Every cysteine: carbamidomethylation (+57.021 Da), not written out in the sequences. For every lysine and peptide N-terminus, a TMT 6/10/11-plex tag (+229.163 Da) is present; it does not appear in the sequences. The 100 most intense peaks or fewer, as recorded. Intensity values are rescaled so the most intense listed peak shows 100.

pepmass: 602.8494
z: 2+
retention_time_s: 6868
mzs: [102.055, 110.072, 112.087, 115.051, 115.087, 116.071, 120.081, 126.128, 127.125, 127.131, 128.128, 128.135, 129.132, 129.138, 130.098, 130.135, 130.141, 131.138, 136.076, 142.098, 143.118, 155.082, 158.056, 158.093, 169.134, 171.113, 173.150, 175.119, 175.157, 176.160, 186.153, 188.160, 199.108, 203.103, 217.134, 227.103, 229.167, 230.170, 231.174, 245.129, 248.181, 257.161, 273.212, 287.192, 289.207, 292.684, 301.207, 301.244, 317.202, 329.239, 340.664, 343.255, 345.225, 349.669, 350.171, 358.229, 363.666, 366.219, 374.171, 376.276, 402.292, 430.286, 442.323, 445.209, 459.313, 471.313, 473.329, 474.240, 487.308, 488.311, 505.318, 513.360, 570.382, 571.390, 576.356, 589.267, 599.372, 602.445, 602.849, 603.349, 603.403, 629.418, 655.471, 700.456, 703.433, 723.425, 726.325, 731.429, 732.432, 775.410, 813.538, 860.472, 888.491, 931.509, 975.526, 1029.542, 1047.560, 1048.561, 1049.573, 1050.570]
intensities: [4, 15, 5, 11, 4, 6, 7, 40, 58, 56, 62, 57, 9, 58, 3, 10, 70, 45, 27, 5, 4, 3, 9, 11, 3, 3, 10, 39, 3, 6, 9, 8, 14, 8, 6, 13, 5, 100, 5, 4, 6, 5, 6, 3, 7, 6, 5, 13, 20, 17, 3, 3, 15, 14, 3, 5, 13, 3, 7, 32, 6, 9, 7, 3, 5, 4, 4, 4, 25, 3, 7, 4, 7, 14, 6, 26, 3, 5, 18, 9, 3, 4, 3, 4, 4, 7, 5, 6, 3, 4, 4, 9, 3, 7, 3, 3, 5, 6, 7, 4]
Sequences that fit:
1. SIGPFEAVR - 99%
Molecular formula: C52[13C]4H90N13[15N]O15 | Theoretical neutral mass: 1203.6815 Da | Bond coverage: 7 of 8 | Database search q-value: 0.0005 | From protein: Mitochondrial carrier protein (EMIHUDRAFT_434249, R1FFV2) | Protein positions: 250-258 | Observed mass: 1203.684 Da
Peak identities:
y1: 175.119
y3: 345.225
y7: 775.410
y8: 888.491
b1: 317.202
b2: 430.286
b3: 487.308
b5: 731.429
b6: 860.472
b7: 931.509
y1-NH3: 158.093
y2-NH3: 257.161
a1: 289.207
a2: 402.292
a3: 459.313
a5: 703.433
precursor^2: 602.849
internal PFE: 374.171
internal PFEA: 445.209
imm(E): 102.055
imm(R-NH3): 112.087
imm(F): 120.081
cleaved tag: 230.170
tag reporter: 126.128
tag reporter: 127.125
tag reporter: 127.131
tag reporter: 128.128
tag reporter: 128.135
tag reporter: 129.132
tag reporter: 129.138
tag reporter: 130.135
tag reporter: 130.141
tag reporter: 131.138
cleaved tag M+1: 231.174
b3 M+1: 488.311
precursor^2 M+1: 603.349
b5 M+1: 732.432

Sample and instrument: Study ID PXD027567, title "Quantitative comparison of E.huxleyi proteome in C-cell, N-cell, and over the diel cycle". organism=Emiliania huxleyi. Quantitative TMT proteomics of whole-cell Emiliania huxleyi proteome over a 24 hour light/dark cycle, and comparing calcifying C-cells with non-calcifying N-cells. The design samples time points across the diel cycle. Enzyme: trypsin. Which instrument and fragmentation? Q Exactive HF and HCD.